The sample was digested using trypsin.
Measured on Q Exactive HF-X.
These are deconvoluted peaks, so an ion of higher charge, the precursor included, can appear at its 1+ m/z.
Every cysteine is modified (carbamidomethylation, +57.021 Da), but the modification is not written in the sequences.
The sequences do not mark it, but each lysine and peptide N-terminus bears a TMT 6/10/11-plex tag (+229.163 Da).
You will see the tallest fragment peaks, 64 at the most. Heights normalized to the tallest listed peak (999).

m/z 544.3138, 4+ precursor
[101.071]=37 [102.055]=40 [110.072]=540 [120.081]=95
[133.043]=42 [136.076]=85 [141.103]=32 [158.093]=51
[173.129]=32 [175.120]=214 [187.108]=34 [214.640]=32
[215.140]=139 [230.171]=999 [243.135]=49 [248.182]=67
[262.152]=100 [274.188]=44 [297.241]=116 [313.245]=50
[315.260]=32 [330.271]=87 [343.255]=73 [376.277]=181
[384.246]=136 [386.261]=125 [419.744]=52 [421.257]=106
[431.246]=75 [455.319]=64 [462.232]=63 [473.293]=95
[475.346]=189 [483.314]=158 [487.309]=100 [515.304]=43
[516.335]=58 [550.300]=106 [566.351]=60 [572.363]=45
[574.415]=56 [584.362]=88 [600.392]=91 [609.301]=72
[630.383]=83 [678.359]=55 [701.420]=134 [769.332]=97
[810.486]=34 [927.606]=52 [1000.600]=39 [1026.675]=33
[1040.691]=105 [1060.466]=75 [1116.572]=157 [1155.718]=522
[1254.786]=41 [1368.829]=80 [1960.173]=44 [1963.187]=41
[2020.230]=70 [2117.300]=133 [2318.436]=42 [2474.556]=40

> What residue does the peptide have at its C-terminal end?
That is arginine (R).

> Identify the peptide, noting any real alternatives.
  PGVTVKDVNQQEFVR, probability 0.99

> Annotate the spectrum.
175.120 -> y(1) +R; 274.188 -> y(2) +V; 421.257 -> y(3) +F; 550.300 -> y(4) +E; 678.359 -> y(5) +Q; 384.246 -> b(2) +PG; 483.314 -> b(3) +V; 584.362 -> b(4) +T; 1040.691 -> b(6) +VK; 1155.718 -> b(7) +D; 1254.786 -> b(8) +V; 1368.829 -> b(9) +N; 158.093 -> y(1)-NH3; 566.351 -> b(4)-H2O; 455.319 -> a(3); 572.363 -> int VKD; 101.071 -> immonium Q; 102.055 -> immonium E; 120.081 -> immonium F; 230.171 -> tag ion

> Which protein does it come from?
Small ribosomal subunit protein eS19 (RPS19, P39019), residues 2 to 16.

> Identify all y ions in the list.
y1, y2, y3, y4 and y5.